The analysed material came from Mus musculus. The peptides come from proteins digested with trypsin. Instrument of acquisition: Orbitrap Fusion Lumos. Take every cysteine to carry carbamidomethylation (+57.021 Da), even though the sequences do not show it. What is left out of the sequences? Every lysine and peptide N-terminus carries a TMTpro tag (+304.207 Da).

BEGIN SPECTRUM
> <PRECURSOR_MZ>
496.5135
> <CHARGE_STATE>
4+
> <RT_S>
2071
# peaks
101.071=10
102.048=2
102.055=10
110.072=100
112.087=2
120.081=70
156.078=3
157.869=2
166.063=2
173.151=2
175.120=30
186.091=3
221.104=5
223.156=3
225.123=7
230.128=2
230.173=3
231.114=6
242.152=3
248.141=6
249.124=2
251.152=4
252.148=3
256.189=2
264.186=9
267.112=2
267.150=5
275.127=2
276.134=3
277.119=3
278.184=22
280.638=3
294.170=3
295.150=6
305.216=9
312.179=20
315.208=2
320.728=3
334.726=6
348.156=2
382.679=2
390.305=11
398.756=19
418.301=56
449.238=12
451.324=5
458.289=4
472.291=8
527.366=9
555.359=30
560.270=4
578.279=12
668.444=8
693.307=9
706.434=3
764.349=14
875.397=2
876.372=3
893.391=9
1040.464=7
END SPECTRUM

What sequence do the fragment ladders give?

The precursor is at m/z 496.5135, its charge is 4+, and its neutral mass is 1982.025 Da.

Take water plus a proton (19.018) as the start and read the y series from the C-terminus:
y1 175.120: +156.102 = R
y2 312.179: +137.059 = H
y3 449.238: +137.059 = H
y4 578.279: +129.041 = E
y5 693.307: +115.028 = D
y6 764.349: +71.042 = A
y7 893.391: +129.042 = E
y8 1040.464: +147.073 = F
What remains between the final y ion and the whole peptide (MH+)? 942.57 = a gap that this step does not resolve

Take a proton (1.007) as the start and read the b series from the N-terminus:
b1 418.301: +417.294 = L/I with the terminal +304.21
b2 555.359: +137.058 = H
b3 668.444: +113.085 = L/I

Given the precursor mass, the b ion at 668.444 and the y ion at 1040.464 break bonds that are 275.13 apart: maybe F + Q; order not shown

Reading, N- to C-terminus: LHL{275.13}FEADEHHR (unresolved stretches are given as masses). L = Leu or Ile.

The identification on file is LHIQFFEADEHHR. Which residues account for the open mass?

275.13: QF, 275.127 by calculation
Calculated mass 1982.008 Da; observed 1982.025 Da.

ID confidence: confident
Peak labels: 101.071 Imm-Q; 102.055 Imm-E; 110.072 Imm-H; 112.087 Imm-R-NH3; 120.081 Imm-F; 175.120 y1; 223.156 internal HI-CO; 225.123 y3(2+); 242.152 internal IQ; 248.141 internal QF-CO; 249.124 internal FE-CO; 251.152 internal HI; 267.112 internal EH; 275.127 internal HH; 276.134 internal QF; 277.119 internal FE; 278.184 b2(2+); 280.638 y4-H2O(2+); 294.170 y2-H2O; 295.150 y2-NH3; 305.216 tag ion; 312.179 y2; 334.726 b3(2+); 348.156 internal FEA; 382.679 y6(2+); 390.305 a1; 398.756 b4(2+); 418.301 b1; 449.238 y3; 472.291 b5(2+); 527.366 a2; 555.359 b2; 560.270 y4-H2O; 578.279 y4; 668.444 b3; 693.307 y5; 764.349 y6; 876.372 y7-NH3; 893.391 y7; 1040.464 y8